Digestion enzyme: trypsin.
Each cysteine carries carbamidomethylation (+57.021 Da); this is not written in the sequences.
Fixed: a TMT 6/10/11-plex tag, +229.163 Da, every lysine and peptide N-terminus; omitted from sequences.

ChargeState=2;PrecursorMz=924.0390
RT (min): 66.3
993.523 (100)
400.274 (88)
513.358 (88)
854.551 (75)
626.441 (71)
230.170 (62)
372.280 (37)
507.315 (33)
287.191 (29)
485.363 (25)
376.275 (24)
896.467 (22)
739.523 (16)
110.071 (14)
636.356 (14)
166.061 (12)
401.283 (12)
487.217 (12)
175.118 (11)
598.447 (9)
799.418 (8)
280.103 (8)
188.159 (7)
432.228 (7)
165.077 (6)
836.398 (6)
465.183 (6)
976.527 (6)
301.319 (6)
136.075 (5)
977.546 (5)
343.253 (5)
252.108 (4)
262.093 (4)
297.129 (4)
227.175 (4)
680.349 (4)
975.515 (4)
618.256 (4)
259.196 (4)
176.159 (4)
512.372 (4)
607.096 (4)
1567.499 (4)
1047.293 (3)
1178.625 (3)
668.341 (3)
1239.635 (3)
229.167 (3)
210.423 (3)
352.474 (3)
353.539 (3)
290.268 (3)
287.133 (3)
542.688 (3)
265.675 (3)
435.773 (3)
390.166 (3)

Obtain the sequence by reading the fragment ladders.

The precursor sits at m/z 924.0390 with charge 2+, so the neutral mass is 1846.063 Da.

Series: y; read from: C-terminus; start: water plus a proton (19.018):
y1 376.275: +357.257 = K(+229.16)
y2 507.315: +131.040 = M
y3 636.356: +129.041 = E
y4 799.418: +163.062 = Y
y5 896.467: +97.049 = P
y6 993.523: +97.056 = P
Spacing between the final y ion and MH+: 853.55 = a gap of unknown composition

Beginning at a proton (1.007), read the b ions from the N-terminus:
b1 287.191: +286.184 = G with the terminal +229.16
b2 400.274: +113.083 = L/I
b3 513.358: +113.084 = L/I
b4 626.441: +113.083 = L/I
b5 739.523: +113.082 = L/I
b6 854.551: +115.028 = D

The spectrum matches GLILIDPPYEMK, whose calculated mass is 1846.068 Da. The ladders do not distinguish L from I.

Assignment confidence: 0.99
Matched peaks: imm Y (136.075); int LI (227.175); intact tag (230.170); a1 (259.196); b1 (287.191); a2 (372.280); y1 (376.275); int PYE (390.166); b2 (400.274); a3 (485.363); int PPYE (487.217); y2 (507.315); b3 (513.358); a4 (598.447); int PPYEM (618.256); b4 (626.441); y3 (636.356); b5 (739.523); y4 (799.418); b6 (854.551); y5 (896.467); y6-H2O (975.515); y6 (993.523)